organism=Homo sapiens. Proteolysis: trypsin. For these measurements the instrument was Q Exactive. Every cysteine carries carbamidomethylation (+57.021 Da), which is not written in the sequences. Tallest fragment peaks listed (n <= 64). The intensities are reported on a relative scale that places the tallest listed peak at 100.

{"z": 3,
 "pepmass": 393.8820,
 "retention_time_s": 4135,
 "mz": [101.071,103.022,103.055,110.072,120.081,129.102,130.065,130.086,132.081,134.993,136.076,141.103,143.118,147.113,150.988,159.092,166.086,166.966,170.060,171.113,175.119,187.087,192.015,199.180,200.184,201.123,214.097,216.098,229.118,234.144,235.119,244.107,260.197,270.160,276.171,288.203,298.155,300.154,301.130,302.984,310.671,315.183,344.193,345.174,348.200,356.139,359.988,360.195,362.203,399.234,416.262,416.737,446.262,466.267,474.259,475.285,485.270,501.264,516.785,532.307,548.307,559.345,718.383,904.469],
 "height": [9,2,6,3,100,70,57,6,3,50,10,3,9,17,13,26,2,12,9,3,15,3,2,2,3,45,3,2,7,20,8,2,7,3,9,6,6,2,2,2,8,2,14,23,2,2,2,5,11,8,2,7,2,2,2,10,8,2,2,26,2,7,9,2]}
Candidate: FKWWGLQSK
Certainty: almost certain
Mods: none
Theoretical neutral mass: 1178.6237 Da
Matched intensity: 49%
Bond coverage: 8 of 8
From protein: Phosphatidylinositol transfer protein beta isoform (PITPNB, P48739)
Protein's organism: Homo sapiens
Residues whose order the peaks leave open: none
Explained peaks:
m/z 120.081: imm F
m/z 129.102: y1-H2O
m/z 159.092: imm W
m/z 532.307: y5
m/z 345.174: y3-NH3
m/z 234.144: y2
m/z 147.113: y1
m/z 344.193: y3-H2O
m/z 362.203: y3
m/z 475.285: y4
m/z 718.383: y6
m/z 101.071: imm Q
m/z 276.171: b2
m/z 130.086: y1-NH3
m/z 516.785: y8^2+
m/z 904.469: y7